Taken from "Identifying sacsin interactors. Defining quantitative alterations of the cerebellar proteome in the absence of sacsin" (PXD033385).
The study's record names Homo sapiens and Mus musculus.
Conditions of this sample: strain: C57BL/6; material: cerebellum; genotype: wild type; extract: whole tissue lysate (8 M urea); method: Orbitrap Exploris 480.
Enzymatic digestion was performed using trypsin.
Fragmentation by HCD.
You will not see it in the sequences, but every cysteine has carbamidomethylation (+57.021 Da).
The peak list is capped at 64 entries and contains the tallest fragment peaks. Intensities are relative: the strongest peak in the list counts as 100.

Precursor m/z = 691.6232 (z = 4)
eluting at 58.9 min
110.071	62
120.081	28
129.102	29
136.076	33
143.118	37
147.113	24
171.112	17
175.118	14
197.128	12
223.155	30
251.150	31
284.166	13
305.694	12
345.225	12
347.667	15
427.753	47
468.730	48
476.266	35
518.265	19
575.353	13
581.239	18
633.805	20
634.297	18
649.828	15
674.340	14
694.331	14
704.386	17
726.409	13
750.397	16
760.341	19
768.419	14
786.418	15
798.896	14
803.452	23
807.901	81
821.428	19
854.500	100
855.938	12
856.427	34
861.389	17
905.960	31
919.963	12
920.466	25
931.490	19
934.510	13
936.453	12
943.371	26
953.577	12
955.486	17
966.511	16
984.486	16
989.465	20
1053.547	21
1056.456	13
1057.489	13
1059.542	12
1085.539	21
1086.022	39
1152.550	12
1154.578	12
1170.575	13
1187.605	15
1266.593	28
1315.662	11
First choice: HISCPLLILHAEDDPVVPFHLGRK
Match probability: 0.90
Modifications: only the fixed ones; Elemental formula: C126H199N35O33S; Calculated monoisotopic mass: 2762.4690 Da; Precursor error: -1.9 ppm; Intensity explained: 47%; Source protein: Lysophosphatidylserine lipase ABHD12 (Abhd12, Q99LR1); Species: Mus musculus; Neutral mass: 2762.464 Da; Order taken from the database: H1-I2, S3-L7, L9-D13, P18-F19, H20-R23
Peak identities: 110.071 = Imm-H; 120.081 = Imm-F; 129.102 = y1-H2O; 143.118 = LG-CO internal; 147.113 = y1; 171.112 = LG internal; 197.128 = PV internal; 223.155 = a2; 251.150 = b2; 305.694 = y5^2; 427.753 = y7^2; 575.353 = y10^2; 750.397 = b13^2; 798.896 = b14-H2O^2; 807.901 = b14^2; 821.428 = b7; 854.500 = y7; 856.427 = b15^2; 905.960 = b16^2; 934.510 = b8; 953.577 = y8; 955.486 = b17^2